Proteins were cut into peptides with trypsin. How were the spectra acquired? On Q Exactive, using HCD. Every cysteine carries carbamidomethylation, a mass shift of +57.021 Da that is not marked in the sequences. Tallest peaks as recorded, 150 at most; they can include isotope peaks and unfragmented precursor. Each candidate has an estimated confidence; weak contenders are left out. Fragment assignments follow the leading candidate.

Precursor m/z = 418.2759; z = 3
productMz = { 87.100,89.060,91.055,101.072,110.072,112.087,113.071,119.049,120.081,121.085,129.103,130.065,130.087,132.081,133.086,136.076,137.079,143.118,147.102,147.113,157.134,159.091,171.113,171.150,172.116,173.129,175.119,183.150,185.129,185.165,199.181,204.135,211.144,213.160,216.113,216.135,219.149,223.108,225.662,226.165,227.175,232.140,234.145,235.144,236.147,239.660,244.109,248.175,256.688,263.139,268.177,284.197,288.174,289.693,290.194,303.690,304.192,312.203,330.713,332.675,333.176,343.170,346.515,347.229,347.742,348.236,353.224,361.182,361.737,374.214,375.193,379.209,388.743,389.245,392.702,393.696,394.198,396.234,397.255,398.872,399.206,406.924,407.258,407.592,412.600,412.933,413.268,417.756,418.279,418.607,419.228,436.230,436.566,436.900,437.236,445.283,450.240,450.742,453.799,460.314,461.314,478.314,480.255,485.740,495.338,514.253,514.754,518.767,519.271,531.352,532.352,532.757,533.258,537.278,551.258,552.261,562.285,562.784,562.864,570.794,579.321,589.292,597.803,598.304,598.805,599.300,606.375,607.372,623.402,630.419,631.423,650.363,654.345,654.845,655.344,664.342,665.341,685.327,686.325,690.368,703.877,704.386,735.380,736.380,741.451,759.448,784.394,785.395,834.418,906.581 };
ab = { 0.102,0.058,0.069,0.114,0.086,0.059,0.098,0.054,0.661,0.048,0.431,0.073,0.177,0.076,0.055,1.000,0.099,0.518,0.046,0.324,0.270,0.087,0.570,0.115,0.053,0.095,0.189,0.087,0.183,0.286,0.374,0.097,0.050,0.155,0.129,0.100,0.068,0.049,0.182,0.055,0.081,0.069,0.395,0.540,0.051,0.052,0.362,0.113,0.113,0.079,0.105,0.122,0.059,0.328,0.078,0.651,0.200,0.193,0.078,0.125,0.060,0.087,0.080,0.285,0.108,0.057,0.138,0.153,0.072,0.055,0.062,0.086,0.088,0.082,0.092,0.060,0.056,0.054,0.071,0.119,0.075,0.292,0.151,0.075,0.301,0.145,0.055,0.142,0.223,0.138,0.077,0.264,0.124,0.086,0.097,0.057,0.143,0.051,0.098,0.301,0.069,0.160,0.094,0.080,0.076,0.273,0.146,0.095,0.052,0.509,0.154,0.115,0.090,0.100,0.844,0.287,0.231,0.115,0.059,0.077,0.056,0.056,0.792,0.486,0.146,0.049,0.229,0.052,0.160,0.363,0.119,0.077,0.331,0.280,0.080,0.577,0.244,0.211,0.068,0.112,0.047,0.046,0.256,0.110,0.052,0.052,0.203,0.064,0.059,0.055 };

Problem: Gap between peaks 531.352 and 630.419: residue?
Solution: The spacing comes out at 99.067. That corresponds to valine (V), residue mass 99.068.

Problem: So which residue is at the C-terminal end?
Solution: That is lysine (K).

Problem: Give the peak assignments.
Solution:
101.072,imm Q
112.087,imm R-NH3
129.103,y_1-H2O+
130.087,y_1-NH3+
147.113,y_1+
216.135,y_2-H2O+
234.145,y_2+
239.660,b_4-NH3++
248.175,b_4++
268.177,b_2-NH3+
284.197,VAL internal
303.690,b_5-NH3++
304.192,b_5-NH3++ M+1
312.203,b_5++
347.229,y_3+
348.236,y_3+ M+1
353.224,b_6-NH3++
361.737,b_6++
388.743,b_7-NH3++
389.245,b_7-NH3++ M+1
397.255,b_7++
412.600,precursor-NH3+++
412.933,precursor-NH3+++ M+1
413.268,precursor-NH3+++ M+2
445.283,b_8-NH3++
453.799,b_8++
460.314,y_4+
461.314,y_4+ M+1
478.314,b_4-NH3+
495.338,b_4+
531.352,y_5+
532.352,y_5+ M+1
562.864,y_10++
606.375,b_5-NH3+
623.402,b_5+
630.419,y_6+
631.423,y_6+ M+1
741.451,y_7-NH3+
906.581,b_8+

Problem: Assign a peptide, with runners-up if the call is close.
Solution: KRPLQVALLSK (confident, 99%)

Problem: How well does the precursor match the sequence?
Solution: The error is +2.5 ppm relative to the theoretical m/z of 418.2748.

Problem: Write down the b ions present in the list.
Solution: b4, b5, b6, b7 and b8.

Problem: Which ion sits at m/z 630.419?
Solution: Ion y_6+ is the peak at m/z 630.419: the last 6 residues (VALLSK), charge 1+.